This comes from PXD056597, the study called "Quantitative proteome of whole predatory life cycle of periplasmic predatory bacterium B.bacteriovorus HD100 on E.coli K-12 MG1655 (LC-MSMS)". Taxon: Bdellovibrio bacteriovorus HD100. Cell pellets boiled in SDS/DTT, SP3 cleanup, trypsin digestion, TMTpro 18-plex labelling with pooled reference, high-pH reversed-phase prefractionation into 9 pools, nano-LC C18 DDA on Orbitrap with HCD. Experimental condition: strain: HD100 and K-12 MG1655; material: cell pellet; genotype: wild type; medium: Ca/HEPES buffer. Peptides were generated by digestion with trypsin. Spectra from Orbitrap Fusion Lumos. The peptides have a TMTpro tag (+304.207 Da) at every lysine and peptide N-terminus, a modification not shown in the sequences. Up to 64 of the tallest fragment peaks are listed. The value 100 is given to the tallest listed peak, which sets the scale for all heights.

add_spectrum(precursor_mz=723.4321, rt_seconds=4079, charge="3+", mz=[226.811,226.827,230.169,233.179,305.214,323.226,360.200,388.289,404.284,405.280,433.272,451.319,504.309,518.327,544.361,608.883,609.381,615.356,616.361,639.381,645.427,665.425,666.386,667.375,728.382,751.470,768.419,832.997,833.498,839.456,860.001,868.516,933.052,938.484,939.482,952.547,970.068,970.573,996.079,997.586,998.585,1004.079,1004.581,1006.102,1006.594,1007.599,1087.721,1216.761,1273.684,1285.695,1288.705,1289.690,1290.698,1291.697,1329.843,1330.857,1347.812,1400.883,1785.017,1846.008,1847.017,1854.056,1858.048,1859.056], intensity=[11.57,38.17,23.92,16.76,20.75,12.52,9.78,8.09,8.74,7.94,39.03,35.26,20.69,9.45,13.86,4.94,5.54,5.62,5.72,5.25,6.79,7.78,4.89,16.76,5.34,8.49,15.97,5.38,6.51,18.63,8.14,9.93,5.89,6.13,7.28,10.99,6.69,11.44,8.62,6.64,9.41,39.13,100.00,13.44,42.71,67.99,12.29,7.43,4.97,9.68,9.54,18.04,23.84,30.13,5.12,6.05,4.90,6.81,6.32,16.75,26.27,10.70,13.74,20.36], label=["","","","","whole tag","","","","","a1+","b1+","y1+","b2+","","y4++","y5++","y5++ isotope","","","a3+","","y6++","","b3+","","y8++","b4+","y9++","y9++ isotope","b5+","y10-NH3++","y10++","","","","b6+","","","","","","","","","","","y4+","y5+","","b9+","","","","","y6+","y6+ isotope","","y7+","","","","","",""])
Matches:
1. QAYTALEGFKK (high)
Mods: only the fixed ones
Precursor mass error: -3.6 ppm
Share of listed intensity explained: 31%
Backbone bonds with an ion: 9 of 10
Protein match: diguanylate cyclase (Bd3766, Q6MGZ9)
Position in protein: 365-375
Measured neutral mass: 2167.274 Da
Residues the ladder does not order: G8-F9